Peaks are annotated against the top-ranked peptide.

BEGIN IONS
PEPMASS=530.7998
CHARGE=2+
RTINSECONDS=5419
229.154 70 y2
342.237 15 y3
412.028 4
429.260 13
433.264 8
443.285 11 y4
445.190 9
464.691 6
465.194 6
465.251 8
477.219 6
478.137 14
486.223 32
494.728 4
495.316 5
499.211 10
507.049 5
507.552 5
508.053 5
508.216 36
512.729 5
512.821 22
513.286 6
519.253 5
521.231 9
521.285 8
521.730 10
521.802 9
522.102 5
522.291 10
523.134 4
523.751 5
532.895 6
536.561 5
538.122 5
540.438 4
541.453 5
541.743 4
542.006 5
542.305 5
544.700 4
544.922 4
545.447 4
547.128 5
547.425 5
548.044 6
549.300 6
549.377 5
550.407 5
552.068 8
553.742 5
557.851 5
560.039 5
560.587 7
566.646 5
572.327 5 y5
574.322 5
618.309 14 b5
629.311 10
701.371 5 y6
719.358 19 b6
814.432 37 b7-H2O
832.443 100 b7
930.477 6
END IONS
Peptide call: FIVEETLPL
Match confidence: 0.99
Lower-ranked matches: none
Calculated mass: 1059.5852 Da
Observed mass: 1059.585 Da
Order taken from the database: F1-V3, P8-L9

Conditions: Derived from Homo sapiens. Conditions of this sample: material: tumor tissue; clinical group: clear cell renal cell carcinoma; extract: HLA class I peptides (W6/32 immunoprecipitation). Note that the peptides were measured with no protease digestion. Fragment spectra were generated by CID and measured on LTQ Orbitrap.